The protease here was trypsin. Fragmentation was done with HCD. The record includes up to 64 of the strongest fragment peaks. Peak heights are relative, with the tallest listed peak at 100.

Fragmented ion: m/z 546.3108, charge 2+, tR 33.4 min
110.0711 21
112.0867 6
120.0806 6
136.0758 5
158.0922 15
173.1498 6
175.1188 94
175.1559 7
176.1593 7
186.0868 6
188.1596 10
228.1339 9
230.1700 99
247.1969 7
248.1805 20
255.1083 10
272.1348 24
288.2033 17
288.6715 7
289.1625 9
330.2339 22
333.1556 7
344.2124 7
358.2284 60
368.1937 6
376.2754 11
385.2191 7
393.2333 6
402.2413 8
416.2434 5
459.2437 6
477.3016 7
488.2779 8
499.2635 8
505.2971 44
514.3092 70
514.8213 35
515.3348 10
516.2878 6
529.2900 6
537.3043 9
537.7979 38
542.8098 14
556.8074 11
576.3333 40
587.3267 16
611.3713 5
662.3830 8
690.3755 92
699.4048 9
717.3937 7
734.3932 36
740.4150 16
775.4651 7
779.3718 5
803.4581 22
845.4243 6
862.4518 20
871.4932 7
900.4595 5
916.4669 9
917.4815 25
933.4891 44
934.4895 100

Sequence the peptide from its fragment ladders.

The precursor ion (m/z 546.3108, charge 2+) has a neutral mass of 1090.607 Da.

The y ions, taken from the C-terminus, build up from water plus a proton (19.018):
y1 175.1188: +156.1010 = R
y2 289.1625: +114.0437 = N
y3 402.2413: +113.0788 = L/I
y4 516.2878: +114.0465 = N
y5 587.3267: +71.0389 = A
y6 734.3932: +147.0665 = F
Gap from the last y ion to MH+: 357.22 = Q with the terminal +229.16

Reading from the N-terminal end, the b series starts at a proton (1.007):
b1 358.2284: +357.2211 = Q with the terminal +229.16
b2 505.2971: +147.0687 = F
b3 576.3333: +71.0362 = A
b4 690.3755: +114.0422 = N
b5 803.4581: +113.0826 = L/I
From: last b ion; to: whole peptide (MH+ - H2O); difference: 270.15 = a gap that may be N + R (this step gives no order)

The peptide assignment is [+229.1629]-QFANLNR, for which the calculated mass is 1090.609 Da. These steps cannot tell L from I.

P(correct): 99%
Labelled peaks: {"112.0867": "R-NH3 immonium", "120.0806": "F immonium", "158.0922": "y_1-NH3", "175.1188": "y_1", "186.0868": "internal-AN", "228.1339": "internal-NL", "230.1700": "whole tag", "272.1348": "y_2-NH3", "289.1625": "y_2", "330.2339": "a_1", "333.1556": "internal-FAN", "358.2284": "b_1", "385.2191": "y_3-NH3", "402.2413": "y_3", "477.3016": "a_2", "499.2635": "y_4-NH3", "505.2971": "b_2", "516.2878": "y_4", "537.3043": "p-H2O 2+", "537.7979": "p-NH3 2+", "576.3333": "b_3", "587.3267": "y_5", "662.3830": "a_4", "690.3755": "b_4", "734.3932": "y_6", "775.4651": "a_5", "803.4581": "b_5"}